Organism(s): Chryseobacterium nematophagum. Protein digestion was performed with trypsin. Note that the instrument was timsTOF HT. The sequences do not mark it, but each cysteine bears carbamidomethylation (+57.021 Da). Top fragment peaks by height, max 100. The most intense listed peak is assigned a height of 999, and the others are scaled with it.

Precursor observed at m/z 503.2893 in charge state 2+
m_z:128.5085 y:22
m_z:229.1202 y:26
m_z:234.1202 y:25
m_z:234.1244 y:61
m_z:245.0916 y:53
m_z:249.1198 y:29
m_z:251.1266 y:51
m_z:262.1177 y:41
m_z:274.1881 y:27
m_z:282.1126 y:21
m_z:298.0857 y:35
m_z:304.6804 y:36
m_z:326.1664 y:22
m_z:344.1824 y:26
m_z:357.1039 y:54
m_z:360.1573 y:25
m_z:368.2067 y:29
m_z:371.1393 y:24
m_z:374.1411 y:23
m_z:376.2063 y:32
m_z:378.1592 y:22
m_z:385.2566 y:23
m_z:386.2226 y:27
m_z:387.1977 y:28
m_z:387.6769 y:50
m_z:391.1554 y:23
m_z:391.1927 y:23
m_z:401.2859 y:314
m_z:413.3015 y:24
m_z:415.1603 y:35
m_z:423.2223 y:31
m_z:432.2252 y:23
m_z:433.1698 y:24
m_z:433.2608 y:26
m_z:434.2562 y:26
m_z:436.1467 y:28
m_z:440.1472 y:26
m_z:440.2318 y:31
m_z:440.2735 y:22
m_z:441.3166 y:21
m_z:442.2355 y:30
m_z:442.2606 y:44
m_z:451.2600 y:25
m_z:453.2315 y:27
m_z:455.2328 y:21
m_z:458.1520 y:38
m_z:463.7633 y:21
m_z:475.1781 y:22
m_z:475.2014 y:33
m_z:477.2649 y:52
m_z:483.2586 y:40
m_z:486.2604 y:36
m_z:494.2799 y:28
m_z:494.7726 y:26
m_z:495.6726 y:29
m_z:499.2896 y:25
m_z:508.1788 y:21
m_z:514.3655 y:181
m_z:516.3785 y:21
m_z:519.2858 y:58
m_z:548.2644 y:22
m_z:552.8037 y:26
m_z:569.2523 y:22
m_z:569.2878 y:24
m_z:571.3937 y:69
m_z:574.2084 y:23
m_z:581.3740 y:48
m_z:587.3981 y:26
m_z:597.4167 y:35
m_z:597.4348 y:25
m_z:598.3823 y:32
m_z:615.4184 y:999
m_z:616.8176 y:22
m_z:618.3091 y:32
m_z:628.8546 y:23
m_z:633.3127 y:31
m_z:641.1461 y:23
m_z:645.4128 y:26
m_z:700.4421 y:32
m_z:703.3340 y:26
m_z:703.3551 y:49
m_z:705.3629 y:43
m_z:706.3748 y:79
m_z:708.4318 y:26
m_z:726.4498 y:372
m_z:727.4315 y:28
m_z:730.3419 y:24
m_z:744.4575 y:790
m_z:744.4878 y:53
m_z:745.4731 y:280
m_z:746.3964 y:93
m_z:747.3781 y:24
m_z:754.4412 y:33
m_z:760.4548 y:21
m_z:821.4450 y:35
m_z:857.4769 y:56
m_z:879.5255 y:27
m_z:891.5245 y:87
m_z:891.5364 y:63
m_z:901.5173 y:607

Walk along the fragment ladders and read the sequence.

The 2+ precursor at m/z 503.2893 corresponds to a neutral mass of 1004.564 Da.

y series from the C-terminal end, starting value H2O + H+ (19.018):
y(n) 401.2859: +382.2681 = a gap, not read here
y(n) 514.3655: +113.0796 = L/I
y(n) 615.4184: +101.0529 = T
y(n) 744.4575: +129.0391 = E
y(n) 891.5245: +147.0670 = F
Last y ion to MH+: 114.05 = N

With a proton (1.007) as the starting point, the b ladder from the N-terminus reads:
b2 262.1177: +261.1104 = a mass that would fit F + N
b3 391.1554: +129.0377 = E

These steps get as far as NFETL<382.2681>, leaving the gaps open. L stands for leucine or isoleucine, which have the same mass.

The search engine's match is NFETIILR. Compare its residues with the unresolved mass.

382.2681 Da is ILR, whose residues add up to 382.269.
The peptide's calculated mass is 1004.565 Da.

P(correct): 99%
Identified fragments:
401.2859 → y(3)+
514.3655 → y(4)+
615.4184 → y(5)+
744.4575 → y(6)+
891.5245 → y(7)+
262.1177 → b(2)+
391.1554 → b(3)+
598.3823 → y(5)-NH3+
726.4498 → y(6)-H2O+
727.4315 → y(6)-NH3+
245.0916 → b(2)-NH3+
475.1781 → b(4)-NH3+
234.1244 → a(2)+
494.2799 → precursor-H2O++
494.7726 → precursor-NH3++
326.1664 → internal-ETI-H2O
344.1824 → internal-ETI